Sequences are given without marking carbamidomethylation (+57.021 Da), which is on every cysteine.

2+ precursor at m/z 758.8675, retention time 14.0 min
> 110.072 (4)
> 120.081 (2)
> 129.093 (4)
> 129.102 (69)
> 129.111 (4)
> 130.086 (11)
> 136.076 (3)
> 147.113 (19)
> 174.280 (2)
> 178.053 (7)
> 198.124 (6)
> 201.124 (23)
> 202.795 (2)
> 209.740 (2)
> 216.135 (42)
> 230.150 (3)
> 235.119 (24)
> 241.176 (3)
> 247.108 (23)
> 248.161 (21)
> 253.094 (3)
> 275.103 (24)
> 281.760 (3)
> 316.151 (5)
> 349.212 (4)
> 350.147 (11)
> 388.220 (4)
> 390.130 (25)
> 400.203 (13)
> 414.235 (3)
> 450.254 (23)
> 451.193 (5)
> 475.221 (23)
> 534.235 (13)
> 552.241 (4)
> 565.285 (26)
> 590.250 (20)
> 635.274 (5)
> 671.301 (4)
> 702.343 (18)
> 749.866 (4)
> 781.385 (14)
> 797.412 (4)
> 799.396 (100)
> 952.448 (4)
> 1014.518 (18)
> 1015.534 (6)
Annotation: y7+ 799.396; y1-H2O+ 129.102; int(SK) 216.135; y5+ 565.285; b3+ 390.130; int(PH) 235.119; b2+ 275.103; int(IS) 201.124; y4+ 450.254; a2+ 247.108; y2+ 248.161; b5+ 590.250; y1+ 147.113; y9+ 1014.518; y6+ 702.343; y7-H2O+ 781.385; b9++ 534.235; y7++ 400.203; y1-NH3+ 130.086; int(PHD) 350.147; int(SK-H2O) 198.124; int(PHDT) 451.193; int(DIS) 316.151; p-H2O++ 749.866; b8+ 952.448; y3+ 349.212; int(PHDTT) 552.241; imm H 110.072; int(HD) 253.094; imm Y 136.076; y2-H2O+ 230.150
Top hit: [Gln->pyro-Glu]-QYDISKPHDTTTK (0.99)
Mods: cyclisation to pyroglutamate on the N-terminus; Calculated monoisotopic mass: 1515.7205 Da; Precursor error: -0.1 ppm; Backbone bonds with an ion: 11 of 12; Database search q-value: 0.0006; From protein: Oleosin 21.2 kDa (At5g40420, Q39165)

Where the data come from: Material from Arabidopsis thaliana was analysed. The sample: material: seedlings, 3 days old; strain: Col-0; genotype: wild type (no FLAG tag); extract: anti-FLAG immunoprecipitate; method: in-gel digest, nanoLC-MS/MS Q Exactive. Cleavage enzyme: trypsin. The experiment used HCD for fragmentation.